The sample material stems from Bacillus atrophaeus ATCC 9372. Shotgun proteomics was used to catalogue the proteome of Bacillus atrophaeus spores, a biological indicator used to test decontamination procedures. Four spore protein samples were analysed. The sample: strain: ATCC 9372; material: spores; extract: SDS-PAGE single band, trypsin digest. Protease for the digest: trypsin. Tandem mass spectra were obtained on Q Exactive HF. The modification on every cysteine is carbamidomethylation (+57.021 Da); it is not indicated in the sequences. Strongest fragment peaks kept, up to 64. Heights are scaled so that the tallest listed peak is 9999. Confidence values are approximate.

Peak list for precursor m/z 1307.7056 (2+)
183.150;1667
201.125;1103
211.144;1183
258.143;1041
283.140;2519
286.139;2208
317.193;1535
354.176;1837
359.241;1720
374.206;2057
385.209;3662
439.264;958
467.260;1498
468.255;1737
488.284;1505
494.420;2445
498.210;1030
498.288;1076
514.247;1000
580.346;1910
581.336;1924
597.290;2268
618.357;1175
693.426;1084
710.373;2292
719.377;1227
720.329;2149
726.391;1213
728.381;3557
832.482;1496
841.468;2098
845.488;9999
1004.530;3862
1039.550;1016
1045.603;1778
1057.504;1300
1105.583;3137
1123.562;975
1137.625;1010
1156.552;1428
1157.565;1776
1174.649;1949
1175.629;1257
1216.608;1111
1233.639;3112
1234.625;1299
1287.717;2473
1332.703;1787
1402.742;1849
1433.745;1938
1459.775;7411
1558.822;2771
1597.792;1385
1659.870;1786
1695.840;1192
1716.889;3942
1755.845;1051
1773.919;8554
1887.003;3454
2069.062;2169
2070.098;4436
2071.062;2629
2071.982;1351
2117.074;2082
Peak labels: 183.150 is internal-LP-28; 201.125 is internal-TV; 211.144 is internal-LP; 258.143 is a3; 286.139 is b3; 359.241 is y3; 385.209 is b4; 488.284 is y4; 498.288 is b5; 581.336 is b6-18; 710.373 is b7-18; 728.381 is b7; 841.468 is b8; 845.488 is y7; 1045.603 is y9; 1137.625 is b12-18; 1174.649 is y10; 1287.717 is y11; 1402.742 is y12; 1459.775 is y13; 1558.822 is y14; 1659.870 is y15; 1716.889 is y16; 1773.919 is y17; 1887.003 is y18; 2117.074 is y20
Top candidate: ADVVITEIGGTVGDIESLPFLEAIR (prob. 0.99)
PTMs: none
Molecular formula: C117H192N28O39
Calculated monoisotopic mass: 2613.3901 Da
Error: +2.5 ppm
Explained intensity: 52%
Bonds covered: 16 of 24
Protein: CTP synthase (pyrG, A0ABN3ZDM4)
Position in protein: 135-159
Measured neutral mass: 2613.397 Da